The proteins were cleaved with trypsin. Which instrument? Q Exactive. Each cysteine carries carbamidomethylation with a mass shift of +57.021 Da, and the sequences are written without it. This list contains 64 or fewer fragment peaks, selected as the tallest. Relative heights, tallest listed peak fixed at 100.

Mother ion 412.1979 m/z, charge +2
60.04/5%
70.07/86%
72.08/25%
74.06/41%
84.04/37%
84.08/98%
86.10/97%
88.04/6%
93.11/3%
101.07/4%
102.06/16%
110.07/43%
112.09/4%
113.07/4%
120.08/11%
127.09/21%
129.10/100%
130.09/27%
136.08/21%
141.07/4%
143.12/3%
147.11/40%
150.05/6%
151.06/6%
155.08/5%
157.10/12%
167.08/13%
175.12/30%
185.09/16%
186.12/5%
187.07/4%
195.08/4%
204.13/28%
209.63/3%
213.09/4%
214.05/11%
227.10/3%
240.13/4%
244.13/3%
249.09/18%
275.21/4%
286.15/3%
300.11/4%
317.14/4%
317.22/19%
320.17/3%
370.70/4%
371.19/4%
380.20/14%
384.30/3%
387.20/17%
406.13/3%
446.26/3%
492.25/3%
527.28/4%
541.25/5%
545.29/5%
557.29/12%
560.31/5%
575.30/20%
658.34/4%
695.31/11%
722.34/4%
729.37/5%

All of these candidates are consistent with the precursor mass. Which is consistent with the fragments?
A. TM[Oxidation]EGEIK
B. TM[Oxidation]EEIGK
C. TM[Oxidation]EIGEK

(B)

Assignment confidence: secure
Peak assignments:
mz,ion
74.06,a1
84.04,immonium E-H2O
84.08,immonium K-NH3
86.10,immonium L/I
102.06,immonium E
129.10,y1-H2O
130.09,y1-NH3
147.11,y1
185.09,b2-CH4SO
186.12,y2-H2O
204.13,y2
249.09,b2
317.22,y3
380.20,parent-CH4SO^2+
406.13,internal-M[Oxidation]EE
446.26,y4
557.29,y5-H2O
575.30,y5
658.34,y6-CH4SO
722.34,y6